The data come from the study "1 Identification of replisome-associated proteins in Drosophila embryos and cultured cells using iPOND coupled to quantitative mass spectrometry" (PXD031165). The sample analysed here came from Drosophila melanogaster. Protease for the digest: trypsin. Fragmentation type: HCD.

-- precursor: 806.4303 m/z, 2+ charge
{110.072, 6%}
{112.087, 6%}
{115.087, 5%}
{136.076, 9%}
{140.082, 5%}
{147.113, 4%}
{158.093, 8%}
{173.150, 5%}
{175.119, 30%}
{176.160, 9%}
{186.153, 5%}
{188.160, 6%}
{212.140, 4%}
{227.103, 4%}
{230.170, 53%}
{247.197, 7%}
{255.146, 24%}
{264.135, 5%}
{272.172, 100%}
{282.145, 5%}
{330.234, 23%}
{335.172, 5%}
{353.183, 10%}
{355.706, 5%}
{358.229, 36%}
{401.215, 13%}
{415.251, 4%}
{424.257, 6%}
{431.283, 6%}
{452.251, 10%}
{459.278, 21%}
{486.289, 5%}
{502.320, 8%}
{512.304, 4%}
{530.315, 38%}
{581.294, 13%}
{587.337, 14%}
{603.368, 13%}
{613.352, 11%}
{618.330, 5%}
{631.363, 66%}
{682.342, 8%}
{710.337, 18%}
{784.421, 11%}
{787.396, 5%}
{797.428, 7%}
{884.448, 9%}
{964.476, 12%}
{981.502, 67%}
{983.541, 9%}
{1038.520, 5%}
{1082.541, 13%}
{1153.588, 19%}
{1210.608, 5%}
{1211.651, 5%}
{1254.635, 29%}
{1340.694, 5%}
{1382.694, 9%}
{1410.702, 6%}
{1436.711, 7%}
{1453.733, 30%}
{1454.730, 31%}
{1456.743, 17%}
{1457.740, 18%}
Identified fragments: y1 +R (175.119) | y2 +P (272.172) | y3 +E (401.215) | y7 (787.396) | y8 +P (884.448) | y9 +P (981.502) | y10 +T (1082.541) | y11 +A (1153.588) | y12 +T (1254.635) | b1 +(tmt)-Q (358.229) | b2 +T (459.278) | b3 +A (530.315) | b4 +T (631.363) | b8 (983.541) | b10 +VE (1211.651) | b11 +E (1340.694) | y1-NH3 (158.093) | y2-NH3 (255.146) | y9-NH3 (964.476) | b3-H2O (512.304) | b4-H2O (613.352) | a1 (330.234) | a2 (431.283) | a3 (502.320) | a4 (603.368) | precursor-H2O++ (797.428) | int. EP (227.103) | int. PPS-H2O (264.135) | int. PPS (282.145) | int. PPSA (353.183) | int. PPSAV (452.251) | int. PPSAVE (581.294) | immonium R-NH3 (112.087) | cleaved tag (230.170)
Call: (tmt)-QTATPPSAVEEPR - 99%
Calculated mass: 1610.8467 Da
Explained intensity: 71%
Bond coverage: 10 of 12
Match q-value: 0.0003
Peptide ends: one end was not made by the enzyme
Residues whose order the peaks leave open: S7-A8, V9-E10